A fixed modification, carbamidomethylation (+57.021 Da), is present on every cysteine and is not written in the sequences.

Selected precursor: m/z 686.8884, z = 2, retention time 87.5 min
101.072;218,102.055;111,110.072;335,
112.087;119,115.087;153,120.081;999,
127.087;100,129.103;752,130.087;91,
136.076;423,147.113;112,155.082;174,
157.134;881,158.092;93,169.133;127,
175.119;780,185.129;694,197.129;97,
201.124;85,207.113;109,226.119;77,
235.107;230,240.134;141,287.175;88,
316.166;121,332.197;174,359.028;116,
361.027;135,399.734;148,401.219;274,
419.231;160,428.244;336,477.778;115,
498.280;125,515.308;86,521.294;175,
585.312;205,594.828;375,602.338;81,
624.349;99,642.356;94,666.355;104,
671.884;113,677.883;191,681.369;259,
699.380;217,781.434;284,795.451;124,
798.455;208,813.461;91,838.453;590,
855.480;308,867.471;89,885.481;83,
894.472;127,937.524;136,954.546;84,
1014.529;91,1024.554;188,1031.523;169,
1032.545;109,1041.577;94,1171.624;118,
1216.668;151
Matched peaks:
  175.119 y1
  515.308 y4
  602.338 y5
  798.455 y7
  399.734 y7²⁺
  855.480 y8
  428.244 y8²⁺
  954.546 y9
  477.778 y9²⁺
  1041.577 y10
  521.294 y10²⁺
  594.828 y11²⁺
  185.129 b2
  332.197 b3
  419.231 b4
  158.092 y1-NH3
  498.280 y4-NH3
  585.312 y5-NH3
  781.434 y7-NH3
  838.453 y8-NH3
  1171.624 y11-NH3
  401.219 b4-H2O
  1024.554 b11-H2O
  157.134 a2
  677.883 parent-H2O²⁺
  127.087 int. GP-CO
  155.082 int. GP
  169.133 int. PV-CO
  197.129 int. PV
  207.113 int. FS-CO
  235.107 int. FS
  624.349 int. PVSPSR
  112.087 imm. R-NH3
  120.081 imm. F
Proposed peptide: AIFSVGPVSPSRR (99%)
Modifications: none; Elemental formula: C61H101N19O17; Calculated mass: 1371.7623 Da; Precursor mass error: -0.0 ppm; Explained intensity: 64%; Cleavages seen: 8 of 12; Stretches of unproven order: A1-I2, P7-V8, P10-R12

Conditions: Taxonomy: Homo sapiens. The study maps proteome changes in primary human peripheral blood mononuclear cells upon inflammatory stimulation and subsequent dexamethasone treatment. This dataset holds the cytoplasmic protein fraction of untreated control cells from three donors, each analysed as four subsamples with two runs each. The protease here was trypsin. Note that fragmentation was by HCD.